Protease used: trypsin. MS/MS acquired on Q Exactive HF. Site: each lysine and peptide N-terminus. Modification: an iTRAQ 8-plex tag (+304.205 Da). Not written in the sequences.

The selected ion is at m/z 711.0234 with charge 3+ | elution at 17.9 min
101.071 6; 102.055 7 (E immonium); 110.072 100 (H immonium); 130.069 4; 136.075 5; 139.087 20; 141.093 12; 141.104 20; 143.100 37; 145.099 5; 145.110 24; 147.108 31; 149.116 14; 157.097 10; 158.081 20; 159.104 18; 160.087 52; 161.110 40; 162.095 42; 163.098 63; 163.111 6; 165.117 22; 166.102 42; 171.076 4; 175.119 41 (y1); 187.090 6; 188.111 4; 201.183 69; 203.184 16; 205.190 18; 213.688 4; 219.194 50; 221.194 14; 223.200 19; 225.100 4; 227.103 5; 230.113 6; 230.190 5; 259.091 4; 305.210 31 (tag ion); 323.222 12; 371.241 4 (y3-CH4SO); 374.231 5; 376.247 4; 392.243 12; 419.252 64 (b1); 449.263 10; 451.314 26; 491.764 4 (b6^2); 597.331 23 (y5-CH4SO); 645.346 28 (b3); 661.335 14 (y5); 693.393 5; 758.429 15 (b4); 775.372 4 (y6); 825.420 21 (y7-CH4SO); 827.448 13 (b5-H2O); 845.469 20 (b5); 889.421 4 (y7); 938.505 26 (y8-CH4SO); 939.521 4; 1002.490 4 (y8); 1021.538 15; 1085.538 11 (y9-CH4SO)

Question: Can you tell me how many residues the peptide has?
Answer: Number of residues: 15.

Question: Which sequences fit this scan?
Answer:
#1 NPEISHM(ox)LNNPELM(ox)R (confident)

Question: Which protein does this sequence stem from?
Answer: Ubiquilin-4 (A0A3Q1FJ20), residues 221 to 235.

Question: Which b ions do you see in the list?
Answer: b1, b3, b4, b5 and b6.

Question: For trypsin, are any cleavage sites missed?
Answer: No missed sites.